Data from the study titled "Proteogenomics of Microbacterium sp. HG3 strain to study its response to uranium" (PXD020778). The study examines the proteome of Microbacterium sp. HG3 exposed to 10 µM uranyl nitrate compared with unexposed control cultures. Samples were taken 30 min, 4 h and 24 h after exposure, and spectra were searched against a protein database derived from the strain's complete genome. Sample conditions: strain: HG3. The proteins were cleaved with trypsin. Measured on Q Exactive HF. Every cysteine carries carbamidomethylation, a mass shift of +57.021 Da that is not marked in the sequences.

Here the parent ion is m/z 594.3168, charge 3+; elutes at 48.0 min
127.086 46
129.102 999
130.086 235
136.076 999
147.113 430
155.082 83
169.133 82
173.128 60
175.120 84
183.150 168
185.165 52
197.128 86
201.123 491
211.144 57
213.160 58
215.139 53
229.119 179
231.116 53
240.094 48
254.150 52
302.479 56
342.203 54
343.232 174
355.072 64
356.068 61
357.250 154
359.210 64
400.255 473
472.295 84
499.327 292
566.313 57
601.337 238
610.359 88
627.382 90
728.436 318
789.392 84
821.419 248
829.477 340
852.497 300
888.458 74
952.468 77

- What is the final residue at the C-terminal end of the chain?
  Lysine, K.

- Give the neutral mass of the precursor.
  Taking the proton mass 1.00728 off the m/z and then multiplying by 3 gives 1779.929 Da.

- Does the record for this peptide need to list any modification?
  No, none.

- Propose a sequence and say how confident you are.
  KMVIEYGMTTQVGPVK - 0.99

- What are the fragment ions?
  129.102	y1-H2O
136.076	immonium Y
400.255	y4
147.113	y1
829.477	y8
728.436	y7
499.327	y5
821.419	b7
601.337	b5
130.086	y1-NH3
343.232	y3
627.382	y6
610.359	y6-NH3
197.128	internal-PV
472.295	b4
155.082	internal-GP
169.133	internal-PV-CO
952.468	b8
359.210	b3
213.160	internal-VI
342.203	internal-VIE
231.116	internal-MV
254.150	internal-VGP
185.165	internal-VI-CO
127.086	internal-GP-CO

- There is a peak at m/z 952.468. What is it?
  At m/z 952.468 the ion is b8, which denotes the first 8 residues (KMVIEYGM), charge 1+.